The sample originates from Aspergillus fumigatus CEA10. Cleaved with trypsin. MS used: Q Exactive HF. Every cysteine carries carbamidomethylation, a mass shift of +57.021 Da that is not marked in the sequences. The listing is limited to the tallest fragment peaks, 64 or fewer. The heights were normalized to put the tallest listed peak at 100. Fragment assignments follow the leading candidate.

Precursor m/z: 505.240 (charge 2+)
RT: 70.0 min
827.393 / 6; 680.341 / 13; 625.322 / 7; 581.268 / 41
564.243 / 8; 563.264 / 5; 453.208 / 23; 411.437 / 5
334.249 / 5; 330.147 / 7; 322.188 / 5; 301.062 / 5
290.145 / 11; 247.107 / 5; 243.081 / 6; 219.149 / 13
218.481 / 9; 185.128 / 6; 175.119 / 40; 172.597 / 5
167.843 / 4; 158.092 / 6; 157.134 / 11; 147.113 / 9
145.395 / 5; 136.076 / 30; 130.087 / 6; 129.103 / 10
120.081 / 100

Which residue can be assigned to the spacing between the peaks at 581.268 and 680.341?
That is a gap of 99.073, so it matches valine (V) (residue mass 99.068).

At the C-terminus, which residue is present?
It is arginine (R).

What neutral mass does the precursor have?
(m/z − 1.00728) × 2 = 1008.465 Da.

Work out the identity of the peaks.
immonium F	120.081
immonium Y	136.076
y1-NH3	158.092
y1	175.119
y2	290.145
b3	330.147
y3	453.208
y4-H2O	563.264
y4-NH3	564.243
y4	581.268
y5	680.341

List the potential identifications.
(pyro)-QAFVQYDR 0.99